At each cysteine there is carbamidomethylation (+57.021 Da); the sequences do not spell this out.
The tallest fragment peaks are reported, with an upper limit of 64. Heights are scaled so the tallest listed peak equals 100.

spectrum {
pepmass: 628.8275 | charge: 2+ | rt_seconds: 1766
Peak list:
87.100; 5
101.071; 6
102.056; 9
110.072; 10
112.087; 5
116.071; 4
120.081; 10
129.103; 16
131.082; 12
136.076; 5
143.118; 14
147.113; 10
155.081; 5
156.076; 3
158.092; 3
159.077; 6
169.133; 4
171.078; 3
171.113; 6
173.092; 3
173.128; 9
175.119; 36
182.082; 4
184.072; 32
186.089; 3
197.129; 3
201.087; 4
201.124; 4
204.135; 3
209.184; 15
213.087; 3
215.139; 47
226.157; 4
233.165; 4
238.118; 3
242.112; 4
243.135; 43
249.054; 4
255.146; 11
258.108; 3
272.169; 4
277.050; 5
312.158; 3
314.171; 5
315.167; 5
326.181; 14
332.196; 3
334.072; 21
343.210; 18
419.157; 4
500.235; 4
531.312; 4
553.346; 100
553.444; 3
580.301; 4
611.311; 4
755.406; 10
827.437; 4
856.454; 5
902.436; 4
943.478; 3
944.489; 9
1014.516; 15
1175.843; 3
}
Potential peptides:
* LEASTSDPLPAR | confident
Mods: none
Molecular formula: C53H89N15O20
Calculated monoisotopic mass: 1255.6408 Da
Intensity explained: 54%
Protein's organism: Felis catus
Measured neutral mass: 1255.640 Da
Peak labels: 175.119 [y1+] | 343.210 [y3+] | 553.346 [y5+] | 755.406 [y7+] | 856.454 [y8+] | 943.478 [y9+] | 1014.516 [y10+] | 243.135 [b2+] | 314.171 [b3+] | 158.092 [y1-NH3+] | 326.181 [y3-NH3+] | 215.139 [a2+] | 131.082 [internal AS-CO] | 159.077 [internal AS] | 173.092 [internal EA-CO] | 201.087 [internal EA] | 213.087 [internal DP] | 102.056 [E immonium] | 112.087 [R-NH3 immonium]

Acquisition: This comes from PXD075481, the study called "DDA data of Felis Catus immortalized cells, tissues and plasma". Organism of origin: Felis catus. The sample: material: brain tissue; health: healthy. Proteolytic enzyme: trypsin. Acquisition details: instrument Q Exactive HF, fragmentation HCD.